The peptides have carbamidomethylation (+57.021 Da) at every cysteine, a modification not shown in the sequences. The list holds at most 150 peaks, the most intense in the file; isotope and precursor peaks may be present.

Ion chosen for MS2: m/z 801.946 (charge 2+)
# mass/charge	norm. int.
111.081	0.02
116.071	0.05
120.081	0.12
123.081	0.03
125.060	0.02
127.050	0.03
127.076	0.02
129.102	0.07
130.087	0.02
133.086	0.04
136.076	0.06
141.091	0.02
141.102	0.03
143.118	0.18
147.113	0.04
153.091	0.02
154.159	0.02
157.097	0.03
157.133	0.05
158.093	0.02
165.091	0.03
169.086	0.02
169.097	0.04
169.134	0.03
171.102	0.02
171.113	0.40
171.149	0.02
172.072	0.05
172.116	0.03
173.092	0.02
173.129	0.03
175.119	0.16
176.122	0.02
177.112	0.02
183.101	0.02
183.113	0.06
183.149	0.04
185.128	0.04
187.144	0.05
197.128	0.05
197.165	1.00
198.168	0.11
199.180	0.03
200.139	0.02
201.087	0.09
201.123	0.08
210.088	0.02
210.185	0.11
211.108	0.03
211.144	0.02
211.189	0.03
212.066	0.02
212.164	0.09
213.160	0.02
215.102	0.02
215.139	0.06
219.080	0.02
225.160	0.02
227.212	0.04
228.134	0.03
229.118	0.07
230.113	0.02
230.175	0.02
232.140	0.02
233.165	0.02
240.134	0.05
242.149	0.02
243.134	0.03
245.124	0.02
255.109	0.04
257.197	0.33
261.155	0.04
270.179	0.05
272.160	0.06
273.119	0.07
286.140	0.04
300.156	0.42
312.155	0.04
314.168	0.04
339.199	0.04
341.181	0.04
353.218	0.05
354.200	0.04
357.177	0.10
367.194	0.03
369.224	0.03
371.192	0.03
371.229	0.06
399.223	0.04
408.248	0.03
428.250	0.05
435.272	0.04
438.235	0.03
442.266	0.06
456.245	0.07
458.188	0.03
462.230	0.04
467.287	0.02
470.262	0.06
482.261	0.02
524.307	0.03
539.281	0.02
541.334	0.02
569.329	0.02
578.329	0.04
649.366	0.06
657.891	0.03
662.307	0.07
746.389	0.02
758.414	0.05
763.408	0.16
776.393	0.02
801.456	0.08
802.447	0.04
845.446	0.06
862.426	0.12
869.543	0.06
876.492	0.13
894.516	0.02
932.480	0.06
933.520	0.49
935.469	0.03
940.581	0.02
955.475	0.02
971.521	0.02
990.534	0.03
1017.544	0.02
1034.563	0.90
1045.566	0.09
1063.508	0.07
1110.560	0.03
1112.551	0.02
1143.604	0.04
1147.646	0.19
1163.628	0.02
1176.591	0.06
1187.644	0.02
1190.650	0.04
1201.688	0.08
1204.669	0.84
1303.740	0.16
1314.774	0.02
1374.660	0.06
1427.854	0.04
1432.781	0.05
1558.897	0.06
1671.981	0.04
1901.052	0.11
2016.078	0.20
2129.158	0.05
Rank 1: VAEVGITGLNAE(me)FLR
P(correct): 90%
Runners-up: none
Modified residues: methylation on E12; Theoretical neutral mass: 1601.8777 Da; Bonds covered: 12 of 14; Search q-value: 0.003; Order taken from the database: V1-A2, F13-L14
Fragment assignments: y9 = 1034.56 | y11 = 1204.67 | y8 = 933.52 | b3 = 300.16 | b2 = 171.11 | y10 = 1147.65 | a2 = 143.12 | y12 = 1303.74 | y1 = 175.12 | y6 = 763.41 | y7 = 876.49 | immonium F = 120.08 | AEVG internal = 357.18 | AE internal = 201.09 | EV-CO internal = 201.12 | EV internal = 229.12 | b5 = 456.25 | VG-CO internal = 129.10 | y5 = 649.37 | a3 = 272.16 | a4 = 371.23 | IT internal = 215.14 | y13 = 1432.78 | VGI internal = 270.18 | a5 = 428.25 | IT-CO internal = 187.14 | IT-H2O internal = 197.13 | EVG internal = 286.14 | y4 = 578.33 | b4 = 399.22 | y3 = 435.27 | LN internal = 228.13 | b5-H2O = 438.24 | EV-H2O internal = 211.11 | b2 isotope = 172.12 | VG internal = 157.10 | y11-NH3 = 1187.64 | LN-CO internal = 200.14 | y6-NH3 = 746.39 | a6 = 541.33 | y9-NH3 = 1017.54 | y1-NH3 = 158.09 | AE(me) internal = 215.10 | AE-CO internal = 173.09 | y1 isotope = 176.12 | b6 = 569.33

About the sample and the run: Protease for the digest: trypsin. Tandem mass spectra were obtained on Q Exactive. These are deconvoluted peaks, so an ion of higher charge, the precursor included, can appear at its 1+ m/z.